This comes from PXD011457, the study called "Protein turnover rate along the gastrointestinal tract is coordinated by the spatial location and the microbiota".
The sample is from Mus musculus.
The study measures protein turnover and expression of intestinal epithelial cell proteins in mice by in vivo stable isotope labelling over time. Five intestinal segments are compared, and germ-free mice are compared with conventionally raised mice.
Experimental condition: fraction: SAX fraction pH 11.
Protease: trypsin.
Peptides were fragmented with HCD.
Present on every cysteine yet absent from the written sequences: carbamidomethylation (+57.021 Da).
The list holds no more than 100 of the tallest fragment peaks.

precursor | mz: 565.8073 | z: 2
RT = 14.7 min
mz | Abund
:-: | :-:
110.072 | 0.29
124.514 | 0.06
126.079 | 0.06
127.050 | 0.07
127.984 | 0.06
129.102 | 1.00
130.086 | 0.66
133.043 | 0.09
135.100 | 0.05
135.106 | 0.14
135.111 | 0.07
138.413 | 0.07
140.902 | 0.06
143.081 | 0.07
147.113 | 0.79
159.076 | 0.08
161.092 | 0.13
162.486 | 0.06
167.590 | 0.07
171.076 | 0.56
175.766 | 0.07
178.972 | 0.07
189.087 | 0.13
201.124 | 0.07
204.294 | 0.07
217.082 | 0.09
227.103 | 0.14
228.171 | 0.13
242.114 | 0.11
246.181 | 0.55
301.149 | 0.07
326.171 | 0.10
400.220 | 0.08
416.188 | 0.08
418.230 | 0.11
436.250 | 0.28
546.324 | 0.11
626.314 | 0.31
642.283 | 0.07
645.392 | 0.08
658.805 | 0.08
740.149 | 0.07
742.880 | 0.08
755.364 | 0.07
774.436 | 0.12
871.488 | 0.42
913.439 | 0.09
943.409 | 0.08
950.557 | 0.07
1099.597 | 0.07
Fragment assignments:
147.113  y1
246.181  y2
418.230  y4
546.324  y5
645.392  y6
774.436  y7
871.488  y8
436.250  y8^2
189.087  b2
129.102  y1-H2O
130.086  y1-NH3
228.171  y2-H2O
400.220  y4-H2O
171.076  b2-H2O
242.114  b3-H2O
161.092  a2
159.076  int SA
227.103  int PE
301.149  int KGD
326.171  int PEV
626.314  int PEVKGD
Best match: TSAPEVKGDVK
Estimated confidence: 99%
Not ruled out: none in contention
Mods: none | Theoretical neutral mass: 1129.5979 Da | Share of listed intensity explained: 72% | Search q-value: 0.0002 | Protein's organism: Mus musculus | Measured neutral mass: 1129.600 Da | Stretches of unproven order: T1-S2, G8-D9